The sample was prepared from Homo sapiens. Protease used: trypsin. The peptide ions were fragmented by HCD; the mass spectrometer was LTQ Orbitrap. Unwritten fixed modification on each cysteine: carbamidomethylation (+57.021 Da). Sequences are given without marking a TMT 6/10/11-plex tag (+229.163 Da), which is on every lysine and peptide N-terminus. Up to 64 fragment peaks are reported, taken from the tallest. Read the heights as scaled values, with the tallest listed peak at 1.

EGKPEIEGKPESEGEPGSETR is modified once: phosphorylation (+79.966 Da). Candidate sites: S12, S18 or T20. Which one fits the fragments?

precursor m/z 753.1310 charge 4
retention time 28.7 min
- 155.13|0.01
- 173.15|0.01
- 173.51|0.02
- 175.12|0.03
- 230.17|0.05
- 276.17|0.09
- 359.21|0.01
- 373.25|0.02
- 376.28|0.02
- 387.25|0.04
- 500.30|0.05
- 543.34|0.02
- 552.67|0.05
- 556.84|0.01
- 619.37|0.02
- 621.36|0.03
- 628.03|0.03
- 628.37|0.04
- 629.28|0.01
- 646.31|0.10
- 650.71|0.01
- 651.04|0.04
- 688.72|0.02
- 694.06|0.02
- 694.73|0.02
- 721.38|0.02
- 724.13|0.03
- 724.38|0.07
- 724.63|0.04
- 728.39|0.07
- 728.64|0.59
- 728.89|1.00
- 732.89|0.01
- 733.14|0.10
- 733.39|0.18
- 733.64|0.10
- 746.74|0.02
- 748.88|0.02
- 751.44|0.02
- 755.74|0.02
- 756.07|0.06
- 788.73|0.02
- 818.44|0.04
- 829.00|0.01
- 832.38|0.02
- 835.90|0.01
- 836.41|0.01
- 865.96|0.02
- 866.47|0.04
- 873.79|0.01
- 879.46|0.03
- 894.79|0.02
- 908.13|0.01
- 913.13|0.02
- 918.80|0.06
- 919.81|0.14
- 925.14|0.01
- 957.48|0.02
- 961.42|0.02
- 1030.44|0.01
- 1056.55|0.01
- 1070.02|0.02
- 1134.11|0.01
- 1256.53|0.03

S12 is the modified position, so the peptide reads EGKPEIEGKPES[Phospho]EGEPGSETR. The ion evidence from y6 at 646.31, y8 at 832.38 and y9 at 961.42 matches a modified S12 and not a modification on S18. Checked against y2 at 276.17, y6 at 646.31 and y8 at 832.38: S12 fits, no fit for T20.

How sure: confident
Fragment matches: 175.12 (y1) | 230.17 (intact tag) | 276.17 (y2) | 359.21 (b1) | 387.25 (b3²⁺) | 500.30 (b5²⁺) | 552.67 (b9³⁺) | 556.84 (b6²⁺) | 621.36 (b7²⁺) | 628.03 (b11³⁺) | 628.37 (b11³⁺ M+1) | 629.28 (y6-NH3) | 646.31 (y6) | 728.64 (prec-H3PO4⁴⁺) | 728.89 (prec-H3PO4⁴⁺ M+1) | 748.88 (prec-NH3⁴⁺) | 788.73 (b15³⁺) | 832.38 (y8) | 961.42 (y9) | 1030.44 (y10-H3PO4) | 1070.02 (y18-H3PO4²⁺) | 1256.53 (y12-H3PO4)